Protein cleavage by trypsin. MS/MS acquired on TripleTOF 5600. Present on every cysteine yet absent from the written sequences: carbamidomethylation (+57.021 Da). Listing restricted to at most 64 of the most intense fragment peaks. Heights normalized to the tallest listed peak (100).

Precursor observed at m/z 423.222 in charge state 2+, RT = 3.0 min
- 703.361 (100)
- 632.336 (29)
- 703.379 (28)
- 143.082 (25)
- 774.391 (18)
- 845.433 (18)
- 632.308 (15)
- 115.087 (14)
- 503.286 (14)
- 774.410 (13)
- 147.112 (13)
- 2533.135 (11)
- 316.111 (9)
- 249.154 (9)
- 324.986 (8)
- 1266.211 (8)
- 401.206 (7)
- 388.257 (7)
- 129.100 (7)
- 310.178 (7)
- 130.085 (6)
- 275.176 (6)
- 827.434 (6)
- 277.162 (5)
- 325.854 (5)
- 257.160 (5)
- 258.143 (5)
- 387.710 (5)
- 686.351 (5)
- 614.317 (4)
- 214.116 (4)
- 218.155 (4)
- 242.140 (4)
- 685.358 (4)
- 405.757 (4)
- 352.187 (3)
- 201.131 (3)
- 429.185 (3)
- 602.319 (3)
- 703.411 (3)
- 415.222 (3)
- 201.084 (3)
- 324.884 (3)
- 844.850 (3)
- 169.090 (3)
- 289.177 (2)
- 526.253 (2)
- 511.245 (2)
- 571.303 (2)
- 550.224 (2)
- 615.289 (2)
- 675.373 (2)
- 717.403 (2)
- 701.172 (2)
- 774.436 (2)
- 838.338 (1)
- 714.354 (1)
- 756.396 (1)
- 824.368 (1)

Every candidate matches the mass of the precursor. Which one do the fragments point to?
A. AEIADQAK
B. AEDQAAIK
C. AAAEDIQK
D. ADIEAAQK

C, sequence AAAEDIQK. Count of matched b and y ions: 4 for A, 5 for B, 11 for C and 4 for D.

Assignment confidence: 0.99
Peak annotations:
703.361 y6
632.336 y5
143.082 b2
774.391 y7
115.087 a2
503.286 y4
147.112 y1
388.257 y3
130.085 y1-NH3
275.176 y2
257.160 y2-H2O
258.143 y2-NH3
387.710 y7 2+
614.317 y5-H2O
214.116 b3
685.358 y6-H2O
352.187 y6 2+
615.289 y5-NH3
756.396 y7-H2O